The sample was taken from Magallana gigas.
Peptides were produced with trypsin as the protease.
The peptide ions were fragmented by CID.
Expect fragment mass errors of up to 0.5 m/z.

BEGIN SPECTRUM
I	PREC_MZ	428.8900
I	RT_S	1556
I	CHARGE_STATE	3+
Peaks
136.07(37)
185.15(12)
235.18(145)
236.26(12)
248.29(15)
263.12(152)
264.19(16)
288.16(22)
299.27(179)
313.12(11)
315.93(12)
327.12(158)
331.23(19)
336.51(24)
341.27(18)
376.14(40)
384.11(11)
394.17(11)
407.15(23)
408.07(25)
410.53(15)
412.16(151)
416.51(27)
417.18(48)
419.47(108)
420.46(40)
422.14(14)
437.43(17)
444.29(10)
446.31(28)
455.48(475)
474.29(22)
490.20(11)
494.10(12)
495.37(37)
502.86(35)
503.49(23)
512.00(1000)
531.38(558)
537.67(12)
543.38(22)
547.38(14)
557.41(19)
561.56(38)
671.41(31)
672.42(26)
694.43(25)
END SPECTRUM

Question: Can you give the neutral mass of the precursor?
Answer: The m/z less the proton mass (1.00728), all multiplied by 3, is 1283.648 Da.

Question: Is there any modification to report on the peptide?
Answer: None.

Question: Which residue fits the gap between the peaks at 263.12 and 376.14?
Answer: Difference 113.02, in line with leucine or isoleucine (L/I) (residue mass 113.08).

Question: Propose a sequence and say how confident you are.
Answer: YVIPSTEPHNK
Est. probability: 99%

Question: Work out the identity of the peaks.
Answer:
495.37 y(4)+
455.48 y(8)++
512.00 y(9)++
263.12 b(2)+
376.14 b(3)+
235.18 a(2)+

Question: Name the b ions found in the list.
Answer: b2 and b3.

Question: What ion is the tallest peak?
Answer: The peak at m/z 512.00 is assigned to y(9)++, which represents the last 9 residues (IPSTEPHNK), charge 2+.

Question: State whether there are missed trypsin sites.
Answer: No, none.

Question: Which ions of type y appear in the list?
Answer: y4, y8 and y9.